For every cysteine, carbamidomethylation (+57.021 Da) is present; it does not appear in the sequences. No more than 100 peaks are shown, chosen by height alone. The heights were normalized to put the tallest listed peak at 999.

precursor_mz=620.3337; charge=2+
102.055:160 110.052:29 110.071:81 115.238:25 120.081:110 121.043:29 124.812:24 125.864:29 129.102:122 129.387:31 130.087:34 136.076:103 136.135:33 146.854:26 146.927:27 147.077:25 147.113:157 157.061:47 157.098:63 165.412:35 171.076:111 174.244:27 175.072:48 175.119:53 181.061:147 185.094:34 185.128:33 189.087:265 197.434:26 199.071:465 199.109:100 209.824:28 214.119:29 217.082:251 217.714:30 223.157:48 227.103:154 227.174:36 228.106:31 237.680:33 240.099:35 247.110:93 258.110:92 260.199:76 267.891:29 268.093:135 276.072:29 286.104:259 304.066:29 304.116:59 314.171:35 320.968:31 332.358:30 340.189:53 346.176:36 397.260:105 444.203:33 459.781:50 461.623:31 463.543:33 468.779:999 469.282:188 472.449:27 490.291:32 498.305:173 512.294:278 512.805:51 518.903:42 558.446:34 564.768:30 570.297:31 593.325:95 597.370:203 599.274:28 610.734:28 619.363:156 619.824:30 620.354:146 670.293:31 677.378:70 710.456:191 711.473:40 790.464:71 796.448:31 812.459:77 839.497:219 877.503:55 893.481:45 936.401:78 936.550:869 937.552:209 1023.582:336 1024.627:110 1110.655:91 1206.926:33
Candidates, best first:
1. (+42.01)-SSSPELVTHLK, probability 99%
Modified residues: acetylation on the N-terminus | Chemical formula: C54H90N14O19 | Calculated monoisotopic mass: 1238.6507 Da | Precursor mass error: +1.8 ppm | Share of listed intensity explained: 64% | Backbone bonds with an ion: 8 of 10 | From protein: Rho GTPase-activating protein 1 (ARHGAP1, Q07960) | Position in protein: 49-59 | Taxon: Homo sapiens | Observed mass: 1238.653 Da
Fragment assignments:
m/z 468.779: y8^2+
m/z 936.550: y8
m/z 199.071: b2-H2O
m/z 1023.582: y9
m/z 512.294: y9^2+
m/z 189.087: a2
m/z 286.104: b3-H2O
m/z 217.082: b2
m/z 839.497: y7
m/z 937.552: y8 isotope
m/z 597.370: y5
m/z 710.456: y6
m/z 469.282: y8^2+ isotope
m/z 498.305: y4
m/z 102.055: a1
m/z 147.113: y1
m/z 227.103: internal-PE
m/z 129.102: y1-H2O
m/z 199.109: internal-PE-CO
m/z 110.071: H immonium
m/z 260.199: y2
m/z 157.098: internal-SP-CO
m/z 304.116: b3
m/z 340.189: internal-PEL
m/z 175.072: internal-SS
m/z 157.061: internal-SS-H2O
m/z 185.094: internal-SP
m/z 130.087: y1-NH3
m/z 228.106: internal-PE isotope
m/z 147.077: internal-SS-CO

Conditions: Sample source (organism): Homo sapiens. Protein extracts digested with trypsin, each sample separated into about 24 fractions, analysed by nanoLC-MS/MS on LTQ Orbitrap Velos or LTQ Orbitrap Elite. Protein cleavage by trypsin. MS/MS fragmentation: HCD.